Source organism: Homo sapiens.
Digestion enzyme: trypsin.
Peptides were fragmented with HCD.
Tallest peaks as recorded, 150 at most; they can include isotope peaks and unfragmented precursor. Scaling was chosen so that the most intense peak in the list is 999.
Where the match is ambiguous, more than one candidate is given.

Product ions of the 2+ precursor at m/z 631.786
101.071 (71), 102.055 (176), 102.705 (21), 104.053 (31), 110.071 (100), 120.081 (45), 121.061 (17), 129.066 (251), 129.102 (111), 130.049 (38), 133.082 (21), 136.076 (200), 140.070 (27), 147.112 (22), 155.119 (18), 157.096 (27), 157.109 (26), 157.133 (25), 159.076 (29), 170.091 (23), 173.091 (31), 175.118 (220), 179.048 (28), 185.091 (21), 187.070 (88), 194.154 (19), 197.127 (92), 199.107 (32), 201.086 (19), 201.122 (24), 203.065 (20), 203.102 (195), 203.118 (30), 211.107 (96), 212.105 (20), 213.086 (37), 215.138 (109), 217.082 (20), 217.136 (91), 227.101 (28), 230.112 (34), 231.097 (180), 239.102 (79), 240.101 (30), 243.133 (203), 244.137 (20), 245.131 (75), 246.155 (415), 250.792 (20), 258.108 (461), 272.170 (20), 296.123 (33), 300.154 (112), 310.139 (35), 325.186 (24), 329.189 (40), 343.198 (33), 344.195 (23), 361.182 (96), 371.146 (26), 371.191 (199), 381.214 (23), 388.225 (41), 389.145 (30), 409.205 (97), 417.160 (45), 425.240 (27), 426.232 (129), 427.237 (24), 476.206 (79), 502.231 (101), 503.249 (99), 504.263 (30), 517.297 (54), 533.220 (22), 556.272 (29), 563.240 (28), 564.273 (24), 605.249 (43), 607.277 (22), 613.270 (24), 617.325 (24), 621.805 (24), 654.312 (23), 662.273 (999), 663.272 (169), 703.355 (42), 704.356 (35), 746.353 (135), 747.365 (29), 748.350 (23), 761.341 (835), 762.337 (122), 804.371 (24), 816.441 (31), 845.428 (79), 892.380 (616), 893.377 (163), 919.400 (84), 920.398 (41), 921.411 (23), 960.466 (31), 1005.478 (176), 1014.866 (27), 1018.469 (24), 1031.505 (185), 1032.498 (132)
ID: AGELMVGEDDAR (near certain)
Molecular formula: C50H83N15O21S | Calculated monoisotopic mass: 1261.5609 Da | Matched intensity: 61% | Backbone bonds with an ion: 10 of 11 | Protein: Stabilin-1 (STAB1, Q9NY15) | Taxon: Homo sapiens
Peak labels: 101.07 is a2 | 102.06 is imm. E | 104.05 is imm. M | 129.07 is b2 | 129.10 is internal VG-CO | 157.10 is internal VG | 157.11 is y1-H2O | 159.08 is internal GE-CO | 175.12 is y1 | 187.07 is internal GE | 215.14 is internal EL-CO | 217.14 is internal LM-CO | 230.11 is a3 | 243.13 is internal EL | 244.14 is internal EL iso1 | 245.13 is internal LM | 246.16 is y2 | 258.11 is b3 | 300.15 is internal GEL | 343.20 is a4 | 361.18 is y3 | 371.19 is b4 | 476.21 is y4 | 502.23 is b5 | 605.25 is y5 | 662.27 is y6 | 663.27 is y6 iso1 | 761.34 is y7 | 892.38 is y8 | 893.38 is y8 iso1